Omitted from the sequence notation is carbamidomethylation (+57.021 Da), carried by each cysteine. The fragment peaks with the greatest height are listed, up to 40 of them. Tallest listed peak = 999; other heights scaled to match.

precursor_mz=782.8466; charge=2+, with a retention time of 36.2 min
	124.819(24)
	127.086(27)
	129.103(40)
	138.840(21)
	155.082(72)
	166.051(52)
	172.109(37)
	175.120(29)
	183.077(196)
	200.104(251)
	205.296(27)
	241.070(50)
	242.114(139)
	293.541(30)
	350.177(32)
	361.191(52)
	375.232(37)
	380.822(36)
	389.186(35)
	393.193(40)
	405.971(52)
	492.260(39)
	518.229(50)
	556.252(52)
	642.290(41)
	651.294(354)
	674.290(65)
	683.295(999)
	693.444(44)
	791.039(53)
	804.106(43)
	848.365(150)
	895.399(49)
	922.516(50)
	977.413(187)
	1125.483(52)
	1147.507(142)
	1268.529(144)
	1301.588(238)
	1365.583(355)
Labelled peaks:
175.120 → y1
393.193 → y3
556.252 → y4
848.365 → y6
977.413 → y7
1268.529 → y10
1365.583 → y11
683.295 → y11++
200.104 → b2
492.260 → y4-CH4SO
1147.507 → y9-CH4SO
1301.588 → y11-CH4SO
651.294 → y11-CH4SO++
674.290 → y11-H2O++
183.077 → b2-NH3
172.109 → a2
127.086 → int PG-CO
155.082 → int PG
242.114 → int PGS
389.186 → int PGSF
518.229 → int PGSFE
Putative peptide: AQPGSFEYEYAM(+15.99)R (prob. 0.99)
Molecular formula: C69H97N17O23S
Theoretical neutral mass: 1563.6664 Da
Intensity explained: 82%
Backbone bonds with an ion: 7 of 12
Protein match: Non-POU domain-containing octamer-binding protein (NONO, Q15233)
Protein positions: 258-270
Protein's organism: Homo sapiens
Stretches of unproven order: A1-Q2, G4-F6, Y8-E9, A11-M12

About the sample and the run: Sampled organism(s): Homo sapiens. Fragmentation was carried out by HCD.